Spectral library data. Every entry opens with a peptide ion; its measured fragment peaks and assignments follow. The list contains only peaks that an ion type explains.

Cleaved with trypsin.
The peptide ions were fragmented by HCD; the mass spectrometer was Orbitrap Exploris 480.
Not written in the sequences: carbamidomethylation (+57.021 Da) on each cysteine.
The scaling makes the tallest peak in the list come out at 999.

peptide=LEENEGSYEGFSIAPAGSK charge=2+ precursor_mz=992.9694
129.102(141) y1-H2O
136.075(55) imm. Y
147.112(165) y1
215.138(158) a2
243.133(226) b2
244.092(118) int. EN
291.166(103) y3
355.124(64) int. EEN-H2O
362.203(67) y4
372.177(87) b3
373.132(60) int. EEN
459.256(999) y5
486.218(68) b4
530.292(473) y6
615.261(90) b5
643.379(84) y7
730.411(239) y8
934.498(406) y10
1063.540(246) y11
1226.604(218) y12
1313.637(135) y13
1352.655(110) y14-H2O
1370.659(319) y14
1499.705(102) y15
1613.741(53) y16
Estimated probability: 90%

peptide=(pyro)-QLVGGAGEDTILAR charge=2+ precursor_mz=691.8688
101.071(96) imm. Q
102.055(72) imm. E
129.102(219) int. VG-CO
157.096(60) int. VG
175.119(188) y1
185.165(201) int. LV-CO
186.087(89) int. GGA
187.071(55) int. GE
197.128(75) a2
213.159(176) int. LV
214.118(87) int. VGG
215.138(71) int. TI
246.156(156) y2
296.197(105) a3
324.191(170) b3
359.240(188) y3
381.213(222) b4
410.242(119) a5
438.234(451) b5
509.272(78) b6
521.270(54) y11-H2O 2+
530.270(64) y11 2+
573.371(150) y5
682.861(93) precursor-H2O 2+
688.397(306) y6
817.441(187) y7
874.462(999) y8
945.499(252) y9
1002.521(217) y10
1059.537(473) y11
Estimated probability: 99%

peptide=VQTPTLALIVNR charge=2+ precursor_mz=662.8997
101.071(46) imm. Q
157.133(124) int. LA-CO
171.112(78) int. TP-CO
175.119(122) y1
185.129(50) int. LA
199.107(62) int. TP
200.139(60) a2
211.108(161) b2-NH3
215.138(46) int. TL
228.134(603) b2
230.114(52) int. QT
300.154(52) int. TPT
312.155(50) b3-NH3
329.182(210) b3
388.231(70) y3
498.814(140) y9 2+
501.316(97) y4
540.331(176) y10-H2O 2+
549.340(89) y10 2+
604.363(46) y11-H2O 2+
614.400(149) y5
653.901(54) precursor-H2O 2+
685.436(245) y6
798.521(111) y7
899.571(112) y8
996.620(999) y9
1097.668(571) y10
Estimated probability: 99%

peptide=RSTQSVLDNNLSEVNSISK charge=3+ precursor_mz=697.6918
101.071(75) imm. Q
129.102(217) y1-H2O
147.113(134) y1
234.144(150) y2
321.171(67) b6-H2O 2+
434.262(63) y4
473.246(79) b4
542.265(112) b5-H2O
548.303(146) y5
549.762(102) b10-NH3 2+
558.276(301) b10 2+
560.277(177) b5
614.817(156) b11 2+
631.349(81) a6
647.371(184) y6
659.346(519) b6
692.016(112) precursor-NH3 3+
772.432(264) b7
776.413(249) y7
863.445(999) y8
887.458(259) b8
976.531(175) y9
1098.520(63) b10-NH3
1115.542(348) b10
Estimated probability: 99%